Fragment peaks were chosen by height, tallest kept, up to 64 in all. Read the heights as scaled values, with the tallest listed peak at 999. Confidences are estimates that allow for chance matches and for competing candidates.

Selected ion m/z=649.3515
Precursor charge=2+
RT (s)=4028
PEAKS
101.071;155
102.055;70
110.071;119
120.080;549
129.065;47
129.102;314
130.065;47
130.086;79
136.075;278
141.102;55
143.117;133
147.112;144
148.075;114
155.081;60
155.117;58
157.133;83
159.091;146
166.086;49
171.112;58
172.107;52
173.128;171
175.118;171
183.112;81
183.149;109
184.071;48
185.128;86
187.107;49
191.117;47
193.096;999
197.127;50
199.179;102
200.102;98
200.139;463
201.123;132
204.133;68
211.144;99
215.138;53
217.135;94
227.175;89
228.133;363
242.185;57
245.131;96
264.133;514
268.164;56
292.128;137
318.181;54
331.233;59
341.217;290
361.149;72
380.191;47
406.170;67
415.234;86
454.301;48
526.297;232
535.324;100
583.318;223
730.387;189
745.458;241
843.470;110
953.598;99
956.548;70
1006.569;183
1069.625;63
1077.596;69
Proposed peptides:
1. (+57.02)-YAGGFPIGFLAK	0.85
PTMs: carbamidomethylation on the N-terminus
Chemical formula: C64H92N14O15
Cleavages seen: 7 of 11
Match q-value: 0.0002
Protein's organism: Phaeodactylum tricornutum
Matched peaks: 120.08 F immonium; 129.10 y1-H2O; 130.09 y1-NH3; 136.08 Y immonium; 147.11 y1; 193.10 a1; 200.14 y2-H2O; 201.12 y2-NH3; 264.13 a2; 268.16 PIG internal; 292.13 b2; 318.18 IGF internal; 331.23 y3; 406.17 b4; 415.23 GFPI internal; 535.32 y5; 745.46 y7; 1006.57 y10; 1077.60 y11

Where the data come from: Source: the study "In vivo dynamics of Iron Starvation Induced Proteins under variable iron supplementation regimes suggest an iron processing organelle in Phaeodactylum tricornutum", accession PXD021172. Sample origin: Phaeodactylum tricornutum. Conditions of this sample: material: cells. enzyme=trypsin. Source instrument: Q Exactive Plus.